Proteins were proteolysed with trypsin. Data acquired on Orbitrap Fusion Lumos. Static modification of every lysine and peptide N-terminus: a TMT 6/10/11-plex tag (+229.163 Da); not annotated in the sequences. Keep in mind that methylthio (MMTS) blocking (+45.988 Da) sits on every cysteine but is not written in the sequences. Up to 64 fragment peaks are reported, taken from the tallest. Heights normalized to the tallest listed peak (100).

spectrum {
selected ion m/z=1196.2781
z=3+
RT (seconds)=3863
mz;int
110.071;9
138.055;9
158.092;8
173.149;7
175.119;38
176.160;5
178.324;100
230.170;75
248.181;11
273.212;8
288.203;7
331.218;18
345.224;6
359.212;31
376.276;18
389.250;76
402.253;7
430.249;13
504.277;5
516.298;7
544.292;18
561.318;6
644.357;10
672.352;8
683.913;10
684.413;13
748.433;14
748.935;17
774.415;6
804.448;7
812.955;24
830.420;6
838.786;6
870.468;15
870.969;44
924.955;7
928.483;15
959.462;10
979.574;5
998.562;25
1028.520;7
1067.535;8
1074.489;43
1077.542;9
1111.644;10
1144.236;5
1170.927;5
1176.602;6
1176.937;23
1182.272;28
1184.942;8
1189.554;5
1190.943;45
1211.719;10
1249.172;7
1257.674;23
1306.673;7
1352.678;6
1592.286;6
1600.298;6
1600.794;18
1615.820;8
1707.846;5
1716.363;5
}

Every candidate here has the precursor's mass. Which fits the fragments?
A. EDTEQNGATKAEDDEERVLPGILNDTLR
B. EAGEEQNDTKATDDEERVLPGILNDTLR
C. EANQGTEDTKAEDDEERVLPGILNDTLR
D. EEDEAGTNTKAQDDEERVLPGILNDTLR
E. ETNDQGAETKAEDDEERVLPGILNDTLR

Answer: C

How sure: 0.99
Annotation:
175.119 → y_1
288.203 → y_2
389.250 → y_3
504.277 → y_4
998.562 → y_9
1111.644 → y_10
683.913 → y_12^2
748.433 → y_13^2
812.955 → y_14^2
870.468 → y_15^2
359.212 → b_1
430.249 → b_2
544.292 → b_3
672.352 → b_4
830.420 → b_6
959.462 → b_7
1074.489 → b_8
158.092 → y_1-NH3
804.448 → y_14-NH3^2
331.218 → a_1
402.253 → a_2
516.298 → a_3
644.357 → a_4
230.170 → cleaved tag
684.413 → y_12^2 13C
748.935 → y_13^2 13C